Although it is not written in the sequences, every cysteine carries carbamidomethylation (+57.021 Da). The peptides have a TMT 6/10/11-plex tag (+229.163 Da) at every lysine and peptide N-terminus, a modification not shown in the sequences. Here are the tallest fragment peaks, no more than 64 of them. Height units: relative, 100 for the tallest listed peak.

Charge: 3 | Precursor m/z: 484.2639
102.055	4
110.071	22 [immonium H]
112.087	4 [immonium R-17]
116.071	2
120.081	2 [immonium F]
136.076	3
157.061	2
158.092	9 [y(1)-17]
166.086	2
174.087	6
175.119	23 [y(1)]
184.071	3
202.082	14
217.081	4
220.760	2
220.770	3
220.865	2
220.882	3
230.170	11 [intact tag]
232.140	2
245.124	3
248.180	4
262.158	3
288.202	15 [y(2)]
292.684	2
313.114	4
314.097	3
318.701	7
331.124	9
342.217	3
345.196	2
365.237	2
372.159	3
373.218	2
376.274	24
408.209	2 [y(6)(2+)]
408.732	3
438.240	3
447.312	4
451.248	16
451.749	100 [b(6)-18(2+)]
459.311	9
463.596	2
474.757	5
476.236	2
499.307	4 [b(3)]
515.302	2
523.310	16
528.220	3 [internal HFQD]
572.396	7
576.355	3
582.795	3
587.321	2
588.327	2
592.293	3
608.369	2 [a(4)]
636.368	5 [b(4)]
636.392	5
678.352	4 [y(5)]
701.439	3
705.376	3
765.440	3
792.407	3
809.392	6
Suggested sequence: PTAHHFQDIR (95%)
Mods: only the fixed ones
Formula: C62[13C]4H100N19[15N]O17
Theoretical neutral mass: 1449.7680 Da
Error: +1.3 ppm
Cleavages seen: 5 of 9
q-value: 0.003

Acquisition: The material is from Oceanidesulfovibrio marinus. Sample conditions: run type: fraction series; strain: CS1; material: cells. The peptides come from proteins digested with trypsin. Spectra were recorded on Q Exactive Plus using HCD fragmentation.